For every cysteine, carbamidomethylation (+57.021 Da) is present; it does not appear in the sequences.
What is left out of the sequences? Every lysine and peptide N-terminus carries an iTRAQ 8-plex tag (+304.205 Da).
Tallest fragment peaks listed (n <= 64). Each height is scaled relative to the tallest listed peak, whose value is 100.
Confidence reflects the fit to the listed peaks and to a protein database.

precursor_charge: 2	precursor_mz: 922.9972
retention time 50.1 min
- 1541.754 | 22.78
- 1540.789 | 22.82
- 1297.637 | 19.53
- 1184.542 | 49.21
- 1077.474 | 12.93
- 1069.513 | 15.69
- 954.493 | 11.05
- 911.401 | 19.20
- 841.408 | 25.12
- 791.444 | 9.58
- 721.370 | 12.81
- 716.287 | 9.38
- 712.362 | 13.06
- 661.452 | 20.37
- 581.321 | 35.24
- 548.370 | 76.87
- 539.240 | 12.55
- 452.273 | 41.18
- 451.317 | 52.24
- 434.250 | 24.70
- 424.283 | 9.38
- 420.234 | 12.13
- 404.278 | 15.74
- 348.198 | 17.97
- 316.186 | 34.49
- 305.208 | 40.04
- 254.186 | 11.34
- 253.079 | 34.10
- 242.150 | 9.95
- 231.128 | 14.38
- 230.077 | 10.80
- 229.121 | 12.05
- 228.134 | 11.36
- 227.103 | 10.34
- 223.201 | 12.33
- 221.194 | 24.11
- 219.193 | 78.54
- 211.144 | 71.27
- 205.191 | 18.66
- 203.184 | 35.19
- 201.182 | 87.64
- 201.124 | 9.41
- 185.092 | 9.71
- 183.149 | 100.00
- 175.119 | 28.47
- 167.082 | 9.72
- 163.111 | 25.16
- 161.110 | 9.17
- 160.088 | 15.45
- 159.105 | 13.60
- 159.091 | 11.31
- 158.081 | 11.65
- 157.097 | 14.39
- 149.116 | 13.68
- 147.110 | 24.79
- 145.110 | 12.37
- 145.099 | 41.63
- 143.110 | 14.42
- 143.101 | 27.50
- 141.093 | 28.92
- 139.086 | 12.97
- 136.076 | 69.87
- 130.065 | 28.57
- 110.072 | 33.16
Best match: FEMELDDLPK
Probability correct: 99%
Close rivals: none close
Mass error: -2.9 ppm; Intensity explained: 20%; Backbone bonds with an ion: 8 of 9
Marked peaks: y1 451.317 | y2 548.370 | y3 661.452 | b2 581.321 | b3 712.362 | b4 841.408 | b5 954.493 | b6 1069.513 | b7 1184.542 | b8 1297.637 | a1 424.283

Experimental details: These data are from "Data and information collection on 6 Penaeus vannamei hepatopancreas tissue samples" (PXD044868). The sample analysed here came from Penaeus vannamei. Experimental condition: material: hepatopancreas; treatment: white spot syndrome virus infection; time: 12 h post infection. Cleaved with trypsin. The instrument was Q Exactive HF.